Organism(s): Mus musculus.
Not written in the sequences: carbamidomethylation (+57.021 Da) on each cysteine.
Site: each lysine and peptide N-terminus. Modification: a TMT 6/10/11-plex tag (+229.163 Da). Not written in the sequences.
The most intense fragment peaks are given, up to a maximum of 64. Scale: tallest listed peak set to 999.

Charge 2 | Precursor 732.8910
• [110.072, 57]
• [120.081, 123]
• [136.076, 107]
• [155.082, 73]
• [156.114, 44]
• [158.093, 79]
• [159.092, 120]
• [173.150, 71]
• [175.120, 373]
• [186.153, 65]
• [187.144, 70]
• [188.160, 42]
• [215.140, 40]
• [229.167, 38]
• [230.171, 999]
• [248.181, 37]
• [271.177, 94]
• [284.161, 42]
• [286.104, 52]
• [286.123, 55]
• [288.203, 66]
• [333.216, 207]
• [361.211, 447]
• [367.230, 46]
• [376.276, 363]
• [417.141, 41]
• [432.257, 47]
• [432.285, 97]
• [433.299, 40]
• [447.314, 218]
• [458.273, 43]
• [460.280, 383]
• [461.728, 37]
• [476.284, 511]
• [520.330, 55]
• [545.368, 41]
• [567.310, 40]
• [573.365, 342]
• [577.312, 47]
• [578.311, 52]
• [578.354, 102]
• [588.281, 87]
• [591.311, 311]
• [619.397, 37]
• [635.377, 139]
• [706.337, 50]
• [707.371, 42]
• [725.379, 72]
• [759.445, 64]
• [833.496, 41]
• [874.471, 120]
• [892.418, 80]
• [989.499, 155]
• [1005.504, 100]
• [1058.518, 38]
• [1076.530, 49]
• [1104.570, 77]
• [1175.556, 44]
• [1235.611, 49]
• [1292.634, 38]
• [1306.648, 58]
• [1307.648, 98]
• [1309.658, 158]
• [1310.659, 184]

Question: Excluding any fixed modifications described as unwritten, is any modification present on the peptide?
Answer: Yes. Reportable: deamidation on N5.

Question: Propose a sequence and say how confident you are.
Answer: MVLWN(+0.98)DSTIR (0.99)

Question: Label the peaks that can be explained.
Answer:
ion	m/z
y1	175.120
y2	288.203
y4	476.284
y5	591.311
y6	706.337
y7	892.418
y8	1005.504
y9	1104.570
b1	361.211
b2	460.280
b3	573.365
b4	759.445
b5	874.471
b6	989.499
b7	1076.530
y1-17	158.093
y2-17	271.177
y4-18	458.273
b7-18	1058.518
a1	333.216
a2	432.285
a3	545.368
internal-TI-28	187.144
internal-TI	215.140
internal-WN(+0.98)D	417.141
Imm-W	159.092
intact tag	230.171